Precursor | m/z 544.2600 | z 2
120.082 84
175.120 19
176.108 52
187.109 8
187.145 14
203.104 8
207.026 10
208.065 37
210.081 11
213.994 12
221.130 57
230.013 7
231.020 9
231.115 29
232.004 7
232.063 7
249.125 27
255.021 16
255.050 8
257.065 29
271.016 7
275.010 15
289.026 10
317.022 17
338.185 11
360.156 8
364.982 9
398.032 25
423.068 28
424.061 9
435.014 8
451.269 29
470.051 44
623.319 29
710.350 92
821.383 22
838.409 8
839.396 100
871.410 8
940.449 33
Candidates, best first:
1) FTQ(deam)SGDLYR (prob. 99%)
Mods: deamidation on Q3 | Formula: C48H70N12O17 | Monoisotopic mass: 1086.4982 Da | Explained intensity: 56% | Observed mass: 1086.505 Da | Residues whose order the peaks leave open: G5-D6
Peak annotations:
175.120	y1
338.185	y2
451.269	y3
623.319	y5
710.350	y6
839.396	y7
940.449	y8
249.125	b2
821.383	y7-H2O
231.115	b2-H2O
360.156	b3-H2O
221.130	a2
120.082	imm F

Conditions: This one is from Homo sapiens. Protein digestion was performed with trypsin. MS/MS fragmentation: HCD.